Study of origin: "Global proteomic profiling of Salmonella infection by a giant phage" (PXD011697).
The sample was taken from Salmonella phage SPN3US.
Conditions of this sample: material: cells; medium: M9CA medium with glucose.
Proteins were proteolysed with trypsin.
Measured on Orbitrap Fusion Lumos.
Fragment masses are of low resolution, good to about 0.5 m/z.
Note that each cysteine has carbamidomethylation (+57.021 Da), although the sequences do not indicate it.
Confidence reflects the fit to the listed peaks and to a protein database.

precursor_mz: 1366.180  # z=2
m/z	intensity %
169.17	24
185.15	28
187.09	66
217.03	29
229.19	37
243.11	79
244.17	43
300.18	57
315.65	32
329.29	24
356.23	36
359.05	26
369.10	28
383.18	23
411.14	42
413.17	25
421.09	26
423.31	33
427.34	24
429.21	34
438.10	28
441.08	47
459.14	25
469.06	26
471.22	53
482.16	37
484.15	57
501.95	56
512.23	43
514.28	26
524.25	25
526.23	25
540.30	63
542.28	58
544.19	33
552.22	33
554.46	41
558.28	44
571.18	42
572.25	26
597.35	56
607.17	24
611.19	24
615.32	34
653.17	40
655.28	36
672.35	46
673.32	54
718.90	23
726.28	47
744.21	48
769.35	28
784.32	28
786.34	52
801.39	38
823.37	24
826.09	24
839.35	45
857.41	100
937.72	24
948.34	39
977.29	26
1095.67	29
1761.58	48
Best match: IEIDTVDALPAIEQQFFETSAHEK, probability 99%
Modified residues: none | Elemental formula: C122H187N29O42 | Matched intensity: 31% | Order not fixed by the main ion series: I1-E2, V6-D7, L9-Q15, H22-K24
Explained peaks: 413.17 y_3, 484.15 y_4, 571.18 y_5, 672.35 y_6, 801.39 y_7, 948.34 y_8, 1095.67 y_9, 243.11 b_2, 356.23 b_3, 471.22 b_4, 572.25 b_5, 786.34 b_7, 857.41 b_8, 655.28 y_6-17, 784.32 y_7-17, 769.35 b_7-17, 839.35 b_8-18